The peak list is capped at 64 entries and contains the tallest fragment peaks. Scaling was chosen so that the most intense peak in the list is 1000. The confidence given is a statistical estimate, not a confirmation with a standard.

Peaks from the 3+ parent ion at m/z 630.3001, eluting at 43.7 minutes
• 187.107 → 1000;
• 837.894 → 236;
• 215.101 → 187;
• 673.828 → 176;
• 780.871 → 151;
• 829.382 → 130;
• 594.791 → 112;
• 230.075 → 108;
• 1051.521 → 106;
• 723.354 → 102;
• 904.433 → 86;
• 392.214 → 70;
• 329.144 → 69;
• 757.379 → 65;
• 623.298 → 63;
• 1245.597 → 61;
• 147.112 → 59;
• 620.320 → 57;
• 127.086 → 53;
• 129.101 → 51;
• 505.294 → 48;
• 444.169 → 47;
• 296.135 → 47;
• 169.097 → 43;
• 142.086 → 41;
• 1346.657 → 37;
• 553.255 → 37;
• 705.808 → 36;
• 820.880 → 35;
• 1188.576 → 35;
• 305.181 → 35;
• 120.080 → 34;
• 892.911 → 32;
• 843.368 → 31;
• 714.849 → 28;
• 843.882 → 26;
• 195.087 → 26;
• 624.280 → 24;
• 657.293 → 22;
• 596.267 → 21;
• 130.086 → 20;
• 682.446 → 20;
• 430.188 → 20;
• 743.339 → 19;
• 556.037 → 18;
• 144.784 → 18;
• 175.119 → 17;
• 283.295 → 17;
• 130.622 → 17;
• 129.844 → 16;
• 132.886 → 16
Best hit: DVNDVTGHFFHDLSGTK
Reliability: 99%
Modified residues: none | Error: +1.8 ppm | Explained intensity: 83% | Protein match: Paired amphipathic helix protein sin-3 (sin-3, A5JYW9) | Observed mass: 1887.878 Da
Annotation: 147.112 is y1; 305.181 is y3; 392.214 is y4; 505.294 is y5; 620.320 is y6; 757.379 is y7; 1051.521 is y9; 1188.576 is y10; 594.791 is y10 2+; 1245.597 is y11; 623.298 is y11 2+; 1346.657 is y12; 673.828 is y12 2+; 723.354 is y13 2+; 780.871 is y14 2+; 837.894 is y15 2+; 215.101 is b2; 329.144 is b3; 444.169 is b4; 129.101 is y1-H2O; 130.086 is y1-NH3; 714.849 is y13-NH3 2+; 829.382 is y15-NH3 2+; 187.107 is a2; 195.087 is int(GH); 230.075 is int(ND); 296.135 is int(TGH); 430.188 is int(NDVT); 120.080 is immonium F

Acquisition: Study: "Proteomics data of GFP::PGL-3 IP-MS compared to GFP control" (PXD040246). Organism(s): Caenorhabditis elegans. Experimental condition: material: embryos; treatment: heat stress (26 °C); extract: GFP-Trap immunoprecipitation. Proteins were digested with trypsin. The spectra come from Orbitrap Exploris 480, and fragmentation was by HCD.